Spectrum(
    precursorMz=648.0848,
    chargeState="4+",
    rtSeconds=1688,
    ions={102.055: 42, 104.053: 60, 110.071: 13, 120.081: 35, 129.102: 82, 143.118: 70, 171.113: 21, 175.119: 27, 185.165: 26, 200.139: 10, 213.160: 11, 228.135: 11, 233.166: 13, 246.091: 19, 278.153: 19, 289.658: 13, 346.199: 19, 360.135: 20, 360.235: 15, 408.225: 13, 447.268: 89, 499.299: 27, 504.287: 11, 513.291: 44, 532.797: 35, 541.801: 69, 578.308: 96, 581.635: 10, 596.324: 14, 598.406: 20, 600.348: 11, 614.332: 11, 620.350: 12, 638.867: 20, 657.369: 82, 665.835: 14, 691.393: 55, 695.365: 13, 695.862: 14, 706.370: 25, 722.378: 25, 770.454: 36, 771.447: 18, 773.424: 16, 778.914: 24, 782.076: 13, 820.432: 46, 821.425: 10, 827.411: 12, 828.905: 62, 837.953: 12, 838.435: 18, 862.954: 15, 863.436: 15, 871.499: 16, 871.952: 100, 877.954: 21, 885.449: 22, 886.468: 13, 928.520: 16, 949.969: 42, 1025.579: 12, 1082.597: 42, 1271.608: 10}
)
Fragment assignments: 175.119 = y1 +R | 360.235 = y3 +GK | 447.268 = y4 +S | 578.308 = y5 +M | 289.658 = y5²⁺ | 691.393 = y6 +L | 346.199 = y6²⁺ | 820.432 = y7 +E | 773.424 = y15²⁺ | 837.953 = y16²⁺ +E | 706.370 = y20³⁺ | 782.076 = y22³⁺ +NI | 246.091 = b2 +MN | 360.135 = b3 +N | 1271.608 = b12 | 828.905 = b16²⁺ | 885.449 = b17²⁺ +I | 949.969 = b18²⁺ +E | 228.135 = int. GGL | 102.055 = immonium E | 104.053 = immonium M
Best match: MNNIKNEAEGGLKAADIELMSGKR
Probability: 99%
Modified residues: none
Chemical formula: C107H185N33O37S2
Monoisotopic mass: 2588.3051 Da
Error: +1.9 ppm
Explained intensity: 39%
Bonds covered: 13 of 23
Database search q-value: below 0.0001
Protein match: Type I restriction enzyme endonuclease subunit (Amuc_1913, B2UNL0)
Order taken from the database: M1-N2, K5-A8, G10-L12, K13-D16, G22-K23

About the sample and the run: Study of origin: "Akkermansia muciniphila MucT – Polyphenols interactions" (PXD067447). Species: Akkermansia muciniphila ATCC BAA-835. Sample details: strain: MucT (ATCC BAA-835); material: cells; medium: basal medium; treatment: vehicle control; time: 21 h. Protein digestion was performed with trypsin. How were the spectra acquired? On Orbitrap Exploris 480, using HCD.